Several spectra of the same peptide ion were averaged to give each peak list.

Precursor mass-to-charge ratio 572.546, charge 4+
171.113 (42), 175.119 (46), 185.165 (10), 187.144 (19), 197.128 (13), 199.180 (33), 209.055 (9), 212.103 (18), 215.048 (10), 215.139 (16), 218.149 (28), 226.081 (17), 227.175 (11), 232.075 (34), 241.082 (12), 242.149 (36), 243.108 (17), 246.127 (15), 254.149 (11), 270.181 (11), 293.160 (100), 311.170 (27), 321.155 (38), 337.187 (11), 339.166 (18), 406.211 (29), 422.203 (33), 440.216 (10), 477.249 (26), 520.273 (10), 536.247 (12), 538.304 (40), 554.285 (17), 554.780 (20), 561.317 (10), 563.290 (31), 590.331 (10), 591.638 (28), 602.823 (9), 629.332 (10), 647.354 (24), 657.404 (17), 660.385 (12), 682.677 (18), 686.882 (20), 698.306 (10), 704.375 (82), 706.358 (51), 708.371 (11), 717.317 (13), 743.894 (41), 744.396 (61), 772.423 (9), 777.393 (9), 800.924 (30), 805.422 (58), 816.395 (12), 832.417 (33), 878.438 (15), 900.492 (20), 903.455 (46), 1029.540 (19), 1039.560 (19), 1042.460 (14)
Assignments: y1 +R 175.119; y7 657.404; y8 +D 772.423; y10++ +FR 538.304; y11++ +E 602.823; y16+++ 591.638; y17+++ +I 629.332; y18+++ +C[Carbamidomethyl] 682.677; y19+++ +A 706.358; b2 +GI 171.113; b3 +A 242.149; y16-NH3++ 878.438; PGREEE internal 698.306
Top hit: GIAC[Carbamidomethyl]IPGREEEFRDGVAAAIR
ID confidence: strong, 90%
Could also be: none close
Modified residues: carbamidomethylation on C4
Molecular formula: C97H159N31O31S
Matched intensity: 22%
Bonds covered: 9 of 20
Order not shown by the fragments: G1-I2, P6-E10, F12-R13, G15-I20

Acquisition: Sample: Escherichia coli. Precursors were fragmented using HCD.